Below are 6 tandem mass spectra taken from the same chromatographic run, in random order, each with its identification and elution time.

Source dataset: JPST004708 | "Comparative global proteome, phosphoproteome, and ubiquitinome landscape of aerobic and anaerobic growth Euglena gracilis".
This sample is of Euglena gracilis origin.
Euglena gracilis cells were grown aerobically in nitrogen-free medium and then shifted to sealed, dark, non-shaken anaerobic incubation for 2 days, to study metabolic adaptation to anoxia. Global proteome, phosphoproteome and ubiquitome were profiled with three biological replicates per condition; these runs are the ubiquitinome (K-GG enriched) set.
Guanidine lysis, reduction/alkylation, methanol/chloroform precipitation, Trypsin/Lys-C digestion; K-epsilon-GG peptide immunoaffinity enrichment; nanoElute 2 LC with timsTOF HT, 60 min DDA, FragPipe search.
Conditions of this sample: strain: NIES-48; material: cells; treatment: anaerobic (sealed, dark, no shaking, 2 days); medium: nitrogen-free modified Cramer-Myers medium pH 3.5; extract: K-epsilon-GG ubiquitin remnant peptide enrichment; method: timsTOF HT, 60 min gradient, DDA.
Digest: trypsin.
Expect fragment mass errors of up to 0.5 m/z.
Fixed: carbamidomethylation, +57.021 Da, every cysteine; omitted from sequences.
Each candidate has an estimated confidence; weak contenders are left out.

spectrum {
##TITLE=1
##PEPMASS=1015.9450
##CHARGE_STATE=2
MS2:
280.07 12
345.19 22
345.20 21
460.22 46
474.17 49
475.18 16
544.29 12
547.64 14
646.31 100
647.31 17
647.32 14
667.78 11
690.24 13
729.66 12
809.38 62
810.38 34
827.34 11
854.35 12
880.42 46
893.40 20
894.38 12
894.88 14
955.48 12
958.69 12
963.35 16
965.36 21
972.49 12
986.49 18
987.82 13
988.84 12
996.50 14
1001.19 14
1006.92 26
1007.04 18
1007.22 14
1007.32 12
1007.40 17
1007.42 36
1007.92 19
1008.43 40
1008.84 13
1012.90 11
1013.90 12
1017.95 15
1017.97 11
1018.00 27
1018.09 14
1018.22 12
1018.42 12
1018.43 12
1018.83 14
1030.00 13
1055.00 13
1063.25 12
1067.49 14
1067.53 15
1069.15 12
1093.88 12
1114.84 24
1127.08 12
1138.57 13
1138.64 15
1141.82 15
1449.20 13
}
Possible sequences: {"MNLDTDM[Oxidation]QWAYWDGLR": "almost certain"}
Peak assignments: y(5) (646.31), y(6) (809.38), b(4) (474.17), y(4) (460.22), y(7) (880.42), y(6) M+1 (810.38), prec-H2O++ (1006.92), y(3) (345.19), b(8) (965.36), y(14)++ (893.40), y(5) M+1 (647.31), b(4) M+1 (475.18), b(6) (690.24)
RT: 48.2 min

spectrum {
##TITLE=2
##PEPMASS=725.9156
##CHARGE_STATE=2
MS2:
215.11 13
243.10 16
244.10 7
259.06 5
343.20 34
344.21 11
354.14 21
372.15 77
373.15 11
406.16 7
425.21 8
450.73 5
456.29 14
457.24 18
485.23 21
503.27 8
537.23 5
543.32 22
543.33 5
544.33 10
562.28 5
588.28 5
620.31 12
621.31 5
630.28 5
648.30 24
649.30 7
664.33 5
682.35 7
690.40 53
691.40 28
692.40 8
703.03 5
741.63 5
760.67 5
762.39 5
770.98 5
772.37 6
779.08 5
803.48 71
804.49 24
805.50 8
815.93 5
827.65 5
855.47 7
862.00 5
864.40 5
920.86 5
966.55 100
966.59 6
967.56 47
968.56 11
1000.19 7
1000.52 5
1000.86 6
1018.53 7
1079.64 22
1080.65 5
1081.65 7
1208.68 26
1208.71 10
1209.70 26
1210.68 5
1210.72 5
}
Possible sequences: {"LEEIYLFSLPVK": "almost certain"}
Peak assignments: y(8) (966.55), b(3) (372.15), y(7) (803.48), y(6) (690.40), y(3) (343.20), y(6) M+1 (691.40), y(10) (1208.68), y(7) M+1 (804.49), b(5) (648.30), y(9) (1079.64), y(5) (543.32), b(4) (485.23), b(3)-H2O (354.14), a(4) (457.24), b(2) (243.10), y(4) (456.29), a(2) (215.11), a(5) (620.31), b(3) M+1 (373.15), b(5) M+1 (649.30), b(5)-H2O (630.28)
RT: 52.7 min

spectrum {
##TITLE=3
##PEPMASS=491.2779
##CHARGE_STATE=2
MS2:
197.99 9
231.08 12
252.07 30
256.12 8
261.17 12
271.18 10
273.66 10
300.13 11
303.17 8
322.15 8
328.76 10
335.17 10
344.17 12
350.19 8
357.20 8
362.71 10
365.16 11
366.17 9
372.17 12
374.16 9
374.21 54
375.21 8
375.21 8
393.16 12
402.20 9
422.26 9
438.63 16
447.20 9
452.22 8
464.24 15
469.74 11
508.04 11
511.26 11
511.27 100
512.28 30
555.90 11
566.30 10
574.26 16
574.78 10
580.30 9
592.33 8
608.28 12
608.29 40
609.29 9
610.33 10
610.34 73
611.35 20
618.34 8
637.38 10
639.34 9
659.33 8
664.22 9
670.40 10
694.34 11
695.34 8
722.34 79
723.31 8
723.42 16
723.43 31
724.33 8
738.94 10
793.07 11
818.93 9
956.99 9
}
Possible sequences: {"[Gln->pyro-Glu]-QFLVHNLK": "almost certain"}
Peak assignments: y(4) (511.27), b(6) (722.34), y(5) (610.34), y(3) (374.21), b(5) (608.29), y(6) (723.43), y(4) M+1 (512.28), y(5) M+1 (611.35), a(3) (344.17), a(2) (231.08), b(3) (372.17), b(5) M+1 (609.29), y(6) M+1 (724.33), y(3) M+1 (375.21), y(4)++ (256.12), y(3)-NH3 (357.20), y(5)-H2O (592.33), b(6) M+1 (723.31)
RT: 32.9 min

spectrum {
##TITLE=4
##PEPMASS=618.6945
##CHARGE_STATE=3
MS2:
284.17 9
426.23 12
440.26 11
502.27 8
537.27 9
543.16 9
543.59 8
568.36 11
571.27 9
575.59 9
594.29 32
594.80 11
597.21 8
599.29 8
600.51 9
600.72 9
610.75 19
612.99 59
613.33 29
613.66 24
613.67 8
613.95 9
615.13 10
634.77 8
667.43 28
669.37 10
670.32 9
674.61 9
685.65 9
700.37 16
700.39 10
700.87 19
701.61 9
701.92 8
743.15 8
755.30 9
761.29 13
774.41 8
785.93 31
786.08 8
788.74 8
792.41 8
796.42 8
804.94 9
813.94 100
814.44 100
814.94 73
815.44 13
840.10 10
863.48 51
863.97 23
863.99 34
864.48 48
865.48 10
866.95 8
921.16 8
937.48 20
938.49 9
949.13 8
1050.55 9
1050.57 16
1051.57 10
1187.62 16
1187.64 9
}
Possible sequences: {"KVGAVLVHLYRPWSTK": "almost certain"}
Peak assignments: y(14)++ (814.44), prec-H2O+++ (612.99), y(15)++ (863.48), y(9)++ (594.29), y(13)++ (785.93), b(7) or b(12)++ (667.43), y(7) (937.48), y(11)++ (700.87), y(8) (1050.57), y(9) (1187.62), b(6) (568.36), y(8) M+1 (1051.57), y(7) M+1 (938.49), y(6) (774.41), y(10)-H2O++ (634.77)
RT: 30.1 min

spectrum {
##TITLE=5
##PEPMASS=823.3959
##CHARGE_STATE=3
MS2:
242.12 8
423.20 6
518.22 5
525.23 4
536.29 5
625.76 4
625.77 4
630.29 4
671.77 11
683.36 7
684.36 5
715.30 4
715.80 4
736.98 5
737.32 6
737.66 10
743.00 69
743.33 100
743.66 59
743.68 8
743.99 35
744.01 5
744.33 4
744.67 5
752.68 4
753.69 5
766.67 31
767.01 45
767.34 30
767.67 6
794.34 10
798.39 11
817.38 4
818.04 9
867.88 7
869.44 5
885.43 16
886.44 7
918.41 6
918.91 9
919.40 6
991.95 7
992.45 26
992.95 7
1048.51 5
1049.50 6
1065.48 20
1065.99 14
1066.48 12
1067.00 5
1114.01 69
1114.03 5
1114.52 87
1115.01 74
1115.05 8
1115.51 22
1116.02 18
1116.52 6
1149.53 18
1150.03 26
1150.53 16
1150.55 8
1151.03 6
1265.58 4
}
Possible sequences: {"GLAPFFTFHWSEYSDFLTFR": "almost certain"}
Peak assignments: y(17)+++ (743.33), y(17)++ (1114.52), y(18)+++ (767.01), y(15)++ (992.45), y(18)++ (1150.03), y(16)++ (1065.48), y(7) (885.43), y(6) (798.39), y(12)++ (794.34), y(14)++ (918.91), b(3) (242.12), y(5) (683.36), y(7) M+1 (886.44), y(13)++ (867.88), y(3) (423.20), y(4)-H2O (518.22), y(8) (1048.51), y(4) (536.29)
RT: 58.3 min

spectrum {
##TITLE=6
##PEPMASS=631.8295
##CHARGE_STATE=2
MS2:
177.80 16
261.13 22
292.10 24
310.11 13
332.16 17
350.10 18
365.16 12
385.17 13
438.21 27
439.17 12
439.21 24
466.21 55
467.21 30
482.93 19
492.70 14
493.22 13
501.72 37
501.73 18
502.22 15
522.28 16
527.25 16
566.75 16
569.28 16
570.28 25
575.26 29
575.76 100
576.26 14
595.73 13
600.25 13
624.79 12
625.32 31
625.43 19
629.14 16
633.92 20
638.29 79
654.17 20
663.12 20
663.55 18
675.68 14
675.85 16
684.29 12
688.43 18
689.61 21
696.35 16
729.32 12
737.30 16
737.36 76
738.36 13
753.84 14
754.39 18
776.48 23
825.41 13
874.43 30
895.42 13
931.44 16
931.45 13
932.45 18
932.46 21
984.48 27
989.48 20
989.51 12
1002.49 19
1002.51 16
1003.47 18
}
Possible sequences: {"IFAGHVAEYQK": "almost certain"}
Peak assignments: y(10)++ (575.76), y(5) (638.29), y(6) (737.36), y(8)++ (466.21), y(9)++ (501.72), b(6) (625.32), y(7) (874.43), y(3) (438.21), y(9)-H2O (984.48), b(2) (261.13), y(9) (1002.49), b(3) (332.16), b(7) (696.35), y(8) (931.44), y(6) M+1 (738.36), b(8) (825.41)
RT: 14.3 min